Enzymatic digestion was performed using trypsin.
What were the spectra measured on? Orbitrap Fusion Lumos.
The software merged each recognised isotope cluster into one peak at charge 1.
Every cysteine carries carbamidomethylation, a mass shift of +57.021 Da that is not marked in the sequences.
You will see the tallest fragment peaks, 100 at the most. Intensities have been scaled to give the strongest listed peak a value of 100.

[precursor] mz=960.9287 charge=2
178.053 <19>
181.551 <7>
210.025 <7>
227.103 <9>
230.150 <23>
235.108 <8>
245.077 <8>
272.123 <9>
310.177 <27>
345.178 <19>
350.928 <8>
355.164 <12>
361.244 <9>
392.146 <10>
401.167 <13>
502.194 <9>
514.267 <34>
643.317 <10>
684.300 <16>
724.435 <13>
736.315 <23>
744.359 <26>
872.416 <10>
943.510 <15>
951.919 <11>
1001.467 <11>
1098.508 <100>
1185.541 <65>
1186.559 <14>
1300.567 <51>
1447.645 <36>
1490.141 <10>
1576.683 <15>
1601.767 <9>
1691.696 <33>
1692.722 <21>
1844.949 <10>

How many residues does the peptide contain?
16 amino acid residues.

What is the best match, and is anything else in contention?
TKDEFDSPEQTEGFYK
Estimated confidence: 0.99
Alternative assignments: none

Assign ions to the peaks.
y9 = 1098.508, y10 = 1185.541, y11 = 1300.567, y12 = 1447.645, y4 = 514.267, y14 = 1691.696, y2 = 310.177, y6 = 744.359, b2 = 230.150, b6 = 736.315, b3 = 345.178, y13 = 1576.683, PEQ internal = 355.164, p-H2O^2 = 951.919, y8 = 1001.467, y7 = 872.416, y5 = 643.317, DEF internal = 392.146, PE internal = 227.103, DE internal = 245.077

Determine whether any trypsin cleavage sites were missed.
The missed-cleavage count is 1, with no cut after K2.

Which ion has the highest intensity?
m/z 1098.508 is due to y9, that is, the last 9 residues (PEQTEGFYK), charge 1+.